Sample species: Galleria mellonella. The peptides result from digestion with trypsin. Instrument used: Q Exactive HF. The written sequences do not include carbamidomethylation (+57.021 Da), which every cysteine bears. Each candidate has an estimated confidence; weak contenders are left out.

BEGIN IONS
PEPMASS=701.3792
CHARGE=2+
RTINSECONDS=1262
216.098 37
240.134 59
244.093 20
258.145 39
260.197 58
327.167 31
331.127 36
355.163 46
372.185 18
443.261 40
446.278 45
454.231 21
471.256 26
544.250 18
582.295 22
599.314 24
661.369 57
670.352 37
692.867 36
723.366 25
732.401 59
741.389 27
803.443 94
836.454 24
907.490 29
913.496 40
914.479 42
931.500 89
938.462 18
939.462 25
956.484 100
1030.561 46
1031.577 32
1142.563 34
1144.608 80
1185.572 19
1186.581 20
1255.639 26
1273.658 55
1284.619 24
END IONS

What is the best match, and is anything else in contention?
* KENVQAASQWLK [99%]

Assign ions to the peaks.
216.098 -> internal SQ, 240.134 -> b2-18, 244.093 -> internal EN, 258.145 -> b2, 260.197 -> y2, 327.167 -> b6-17(2+), 355.163 -> b3-17, 372.185 -> b3, 443.261 -> a4, 446.278 -> y3, 454.231 -> b4-17, 471.256 -> b4, 582.295 -> b5-17, 599.314 -> b5, 661.369 -> y5, 670.352 -> b6, 692.867 -> precursor-17(2+), 723.366 -> b7-18, 732.401 -> y6, 741.389 -> b7, 803.443 -> y7, 913.496 -> y8-18, 914.479 -> y8-17, 931.500 -> y8, 938.462 -> b9-18, 939.462 -> b9-17, 956.484 -> b9, 1030.561 -> y9, 1142.563 -> b10, 1144.608 -> y10, 1255.639 -> b11, 1273.658 -> y11